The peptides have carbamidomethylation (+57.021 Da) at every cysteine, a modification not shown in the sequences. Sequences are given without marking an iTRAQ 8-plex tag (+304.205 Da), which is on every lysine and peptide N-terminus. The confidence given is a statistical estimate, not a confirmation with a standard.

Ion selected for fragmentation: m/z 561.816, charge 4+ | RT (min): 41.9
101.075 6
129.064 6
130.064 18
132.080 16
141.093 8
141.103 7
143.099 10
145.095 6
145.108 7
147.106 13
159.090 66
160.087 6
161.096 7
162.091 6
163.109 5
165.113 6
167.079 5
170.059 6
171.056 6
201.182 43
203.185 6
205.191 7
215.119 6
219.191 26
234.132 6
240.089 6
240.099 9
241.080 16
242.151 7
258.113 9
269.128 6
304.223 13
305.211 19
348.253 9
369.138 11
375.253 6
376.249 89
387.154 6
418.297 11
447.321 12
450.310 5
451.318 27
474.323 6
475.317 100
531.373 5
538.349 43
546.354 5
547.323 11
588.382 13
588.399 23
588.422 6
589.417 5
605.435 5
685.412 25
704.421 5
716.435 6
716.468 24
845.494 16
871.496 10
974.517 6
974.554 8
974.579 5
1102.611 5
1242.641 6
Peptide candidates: {"AVLQEEQASLWFSK": "99%"}
Modified residues: only the fixed ones
Monoisotopic mass: 2243.2411 Da
Bond coverage: 11 of 13
Taxon: Mus musculus
Measured neutral mass: 2243.235 Da
Annotated peaks: 159.090 [immonium W] | 242.151 [internal LQ] | 305.211 [tag ion] | 348.253 [a(1)] | 376.249 [b(1)] | 447.321 [a(2)] | 451.318 [y(1)] | 475.317 [b(2)] | 538.349 [y(2)] | 588.399 [b(3)] | 685.412 [y(3)] | 716.468 [b(4)] | 845.494 [b(5)] | 871.496 [y(4)] | 974.554 [b(6)] | 1102.611 [b(7)] | 1242.641 [b(9)-H2O]

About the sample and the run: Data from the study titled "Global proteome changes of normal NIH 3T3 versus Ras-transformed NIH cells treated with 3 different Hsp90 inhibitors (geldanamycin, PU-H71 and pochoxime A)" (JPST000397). The sample is from Mus musculus. Protein cleavage by trypsin. The peptides were measured on TripleTOF 5600.